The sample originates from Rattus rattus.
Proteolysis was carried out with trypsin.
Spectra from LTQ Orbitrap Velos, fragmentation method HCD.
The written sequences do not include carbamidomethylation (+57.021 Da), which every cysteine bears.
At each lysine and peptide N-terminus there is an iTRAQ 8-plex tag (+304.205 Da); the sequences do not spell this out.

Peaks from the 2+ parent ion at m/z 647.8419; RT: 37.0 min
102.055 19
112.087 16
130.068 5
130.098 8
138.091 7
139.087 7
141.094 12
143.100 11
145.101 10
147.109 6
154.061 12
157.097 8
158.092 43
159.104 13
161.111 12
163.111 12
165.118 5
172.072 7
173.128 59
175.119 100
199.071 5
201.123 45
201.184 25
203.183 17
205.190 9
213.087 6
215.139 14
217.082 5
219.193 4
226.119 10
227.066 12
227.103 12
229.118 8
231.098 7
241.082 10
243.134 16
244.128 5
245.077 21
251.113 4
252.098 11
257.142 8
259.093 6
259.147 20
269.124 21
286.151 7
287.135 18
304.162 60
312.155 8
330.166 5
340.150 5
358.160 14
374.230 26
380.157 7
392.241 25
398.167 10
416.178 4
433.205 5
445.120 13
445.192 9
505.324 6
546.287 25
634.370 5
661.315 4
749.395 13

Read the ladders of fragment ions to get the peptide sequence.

Neutral precursor mass: 1293.669 Da, from m/z 647.8419 at charge 2+.

y series from the C-terminal end, starting value H2O + H+ (19.018):
y1 175.119: +156.101 = R
y2 304.162: +129.043 = E
y3 433.205: +129.043 = E
y4 546.287: +113.082 = L/I
y5 661.315: +115.028 = D
Remainder from the last y ion to MH+: 633.36 = a gap, not read here

Reading the b ions from the N-terminus, with a proton (1.007) as the start:
b1 392.241: +391.234 = S with the terminal +304.21
b2 505.324: +113.083 = L/I
b3 634.370: +129.046 = E
b4 749.395: +115.025 = D

Record: peptide SIEDIEER, matched; mass 1293.672 Da, calculated. The mass differences alone cannot distinguish L from I.

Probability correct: 0.99
Fragment assignments: 175.119 y1; 304.162 y2; 158.092 y1-NH3; 546.287 y4; 392.241 b1; 102.055 imm. E; 287.135 y2-NH3; 112.087 imm. R-NH3; 358.160 internal IED; 749.395 b4; 286.151 y2-H2O; 505.324 b2; 634.370 b3; 433.205 y3; 340.150 internal IED-H2O; 416.178 y3-NH3; 661.315 y5